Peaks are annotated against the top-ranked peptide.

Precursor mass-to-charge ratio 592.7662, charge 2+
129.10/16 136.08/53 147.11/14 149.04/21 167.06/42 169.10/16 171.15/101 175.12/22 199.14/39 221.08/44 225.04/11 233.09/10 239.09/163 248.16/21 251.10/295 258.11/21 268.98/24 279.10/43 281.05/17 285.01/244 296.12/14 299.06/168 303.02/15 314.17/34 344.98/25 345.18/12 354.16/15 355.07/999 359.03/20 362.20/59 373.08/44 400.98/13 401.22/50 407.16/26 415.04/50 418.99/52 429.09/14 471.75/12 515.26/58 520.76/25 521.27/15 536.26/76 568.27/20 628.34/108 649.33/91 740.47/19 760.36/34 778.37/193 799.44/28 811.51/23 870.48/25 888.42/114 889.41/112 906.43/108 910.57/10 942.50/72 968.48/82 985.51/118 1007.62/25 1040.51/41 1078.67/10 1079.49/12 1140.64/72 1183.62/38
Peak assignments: a2 (251.10) | y6 (778.37) | y7-H2O (888.42) | y7-NH3 (889.41) | y7 (906.43) | y5 (649.33) | immonium Y (136.08) | b2 (279.10) | y6-H2O (760.36) | b3 (407.16) | y1-H2O (129.10) | y1 (147.11)
Match: DYQEK(carb)MAEK
Certainty: long shot
Next best: -

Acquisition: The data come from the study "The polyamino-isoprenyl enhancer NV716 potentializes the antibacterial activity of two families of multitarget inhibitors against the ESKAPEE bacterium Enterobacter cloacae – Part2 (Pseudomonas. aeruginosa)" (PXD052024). The sample was sourced from Pseudomonas aeruginosa BWHPSA046. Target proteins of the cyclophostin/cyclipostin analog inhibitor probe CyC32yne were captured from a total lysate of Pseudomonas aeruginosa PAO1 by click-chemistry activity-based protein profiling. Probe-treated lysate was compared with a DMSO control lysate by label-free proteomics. The sample: strain: PAO1; material: total cell lysate; extract: streptavidin enrichment of desthiobiotin-clicked proteins. Proteolysis: trypsin. Acquired on Q Exactive Plus. Multiply charged fragments may be listed at their singly charged m/z, since the data were charge-deconvoluted.